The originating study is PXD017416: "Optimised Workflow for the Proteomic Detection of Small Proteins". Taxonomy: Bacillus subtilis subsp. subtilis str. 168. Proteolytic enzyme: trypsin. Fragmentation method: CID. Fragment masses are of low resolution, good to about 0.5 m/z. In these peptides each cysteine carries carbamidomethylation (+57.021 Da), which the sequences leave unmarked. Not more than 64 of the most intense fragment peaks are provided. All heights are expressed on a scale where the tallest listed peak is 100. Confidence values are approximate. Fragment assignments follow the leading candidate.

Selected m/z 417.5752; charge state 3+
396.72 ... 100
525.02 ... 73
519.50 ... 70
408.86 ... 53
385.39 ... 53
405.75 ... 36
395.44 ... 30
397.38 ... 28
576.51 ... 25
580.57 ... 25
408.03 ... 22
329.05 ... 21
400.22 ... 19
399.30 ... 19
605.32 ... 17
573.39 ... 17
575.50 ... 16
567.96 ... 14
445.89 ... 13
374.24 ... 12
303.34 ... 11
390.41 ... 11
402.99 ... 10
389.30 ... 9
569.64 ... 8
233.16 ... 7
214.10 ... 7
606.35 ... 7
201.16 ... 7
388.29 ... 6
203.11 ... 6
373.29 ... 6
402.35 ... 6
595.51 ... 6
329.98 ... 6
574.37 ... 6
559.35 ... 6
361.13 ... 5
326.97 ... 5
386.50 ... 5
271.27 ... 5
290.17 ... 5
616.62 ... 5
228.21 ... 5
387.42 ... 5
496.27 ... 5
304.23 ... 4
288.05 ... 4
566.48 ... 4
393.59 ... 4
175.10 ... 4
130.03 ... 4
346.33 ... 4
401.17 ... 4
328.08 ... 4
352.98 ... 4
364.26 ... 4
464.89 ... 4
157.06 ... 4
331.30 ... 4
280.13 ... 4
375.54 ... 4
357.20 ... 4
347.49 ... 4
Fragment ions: 525.02 is y9^2, 575.50 is y10^2, 203.11 is b2, 290.17 is b3, 559.35 is b5, 329.05 is b6^2, 445.89 is b8^2, 175.10 is a2
Candidates:
1) TTSRLPFSLTK, 98%
Chemical formula: C56H95N15O17 | Theoretical neutral mass: 1249.7030 Da | Backbone bonds with an ion: 6 of 10 | Protein: Probable ATP-dependent helicase YpvA (ypvA, P50831) | Taxon: Bacillus subtilis | Precursor neutral mass: 1249.704 Da